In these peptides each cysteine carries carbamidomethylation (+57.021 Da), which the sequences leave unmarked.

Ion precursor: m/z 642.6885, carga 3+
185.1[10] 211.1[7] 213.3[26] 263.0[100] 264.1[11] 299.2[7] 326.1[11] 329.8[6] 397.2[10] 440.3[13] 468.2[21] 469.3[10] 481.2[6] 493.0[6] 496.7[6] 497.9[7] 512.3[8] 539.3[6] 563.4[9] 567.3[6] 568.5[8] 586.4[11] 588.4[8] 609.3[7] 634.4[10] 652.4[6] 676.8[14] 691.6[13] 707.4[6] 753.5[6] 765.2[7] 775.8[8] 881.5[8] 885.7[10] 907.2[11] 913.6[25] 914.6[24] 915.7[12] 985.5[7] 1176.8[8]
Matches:
1) VLAPLDAAPGGTSRFPLPF - probable, 90%
Precursor mass error: +1.3 ppm
Bonds covered: 5 of 18
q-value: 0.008
Protein: Putative diacylglycerol kinase (TK0001_4434, A0A2N9AUN2)
Position in protein: 291-309
Stretches of unproven order: V1-L2, A3-D6, P9-L17
Ions assigned: 263.0 y2, 213.3 b2, 185.1 a2, 588.4 y11^2, 881.5 b18^2, 609.3 b6, 652.4 a7

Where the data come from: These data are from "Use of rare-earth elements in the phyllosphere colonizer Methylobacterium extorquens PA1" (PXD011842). The sample material stems from Methylorubrum extorquens PA1. The protease used was trypsin. For these measurements the instrument was Orbitrap Fusion and fragmentation was done by HCD. Expect fragment mass errors of up to 0.5 m/z.